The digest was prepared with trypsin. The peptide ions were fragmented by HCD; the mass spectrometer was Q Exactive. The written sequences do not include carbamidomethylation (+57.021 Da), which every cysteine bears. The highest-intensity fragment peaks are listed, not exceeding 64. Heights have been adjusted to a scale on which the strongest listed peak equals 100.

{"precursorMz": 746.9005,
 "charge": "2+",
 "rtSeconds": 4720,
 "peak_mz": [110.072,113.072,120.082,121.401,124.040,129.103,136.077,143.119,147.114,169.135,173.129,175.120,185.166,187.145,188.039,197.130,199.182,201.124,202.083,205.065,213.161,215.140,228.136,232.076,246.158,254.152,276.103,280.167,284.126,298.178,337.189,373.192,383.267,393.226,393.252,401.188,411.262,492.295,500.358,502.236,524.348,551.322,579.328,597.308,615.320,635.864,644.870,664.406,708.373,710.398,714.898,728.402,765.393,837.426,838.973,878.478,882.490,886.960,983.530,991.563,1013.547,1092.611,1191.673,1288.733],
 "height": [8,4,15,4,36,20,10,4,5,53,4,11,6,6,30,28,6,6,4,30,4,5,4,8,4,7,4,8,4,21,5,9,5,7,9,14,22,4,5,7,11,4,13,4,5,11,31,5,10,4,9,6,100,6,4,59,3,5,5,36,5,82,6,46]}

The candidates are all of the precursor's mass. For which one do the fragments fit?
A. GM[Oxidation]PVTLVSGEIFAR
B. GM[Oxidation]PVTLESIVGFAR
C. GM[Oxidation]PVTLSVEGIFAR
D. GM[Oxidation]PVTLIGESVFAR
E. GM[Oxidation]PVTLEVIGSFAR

D

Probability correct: 99%
Labelled peaks: 765.393: y7, 1092.611: y10, 878.478: y8, 169.135: int(PV-CO), 1288.733: y12, 991.563: y9, 644.870: y12++, 205.065: b2, 197.130: int(PV), 411.262: int(PVTL), 298.178: int(PVT), 120.082: Imm-F, 401.188: b4, 579.328: y5, 175.120: y1, 635.864: y12-H2O++, 524.348: int(PVTLI), 708.373: y6, 714.898: precursor-CH4SO++, 373.192: a4, 280.167: int(PVT-H2O), 502.236: b5, 393.226: y3, 728.402: b7, 187.145: int(TL-CO), 1191.673: y11, 201.124: int(VT), 215.140: int(TL), 337.189: b4-CH4SO, 664.406: b7-CH4SO, 615.320: b6, 173.129: int(VT-CO), 597.308: b6-H2O, 246.158: y2, 710.398: b7-H2O, 551.322: b6-CH4SO, 492.295: y4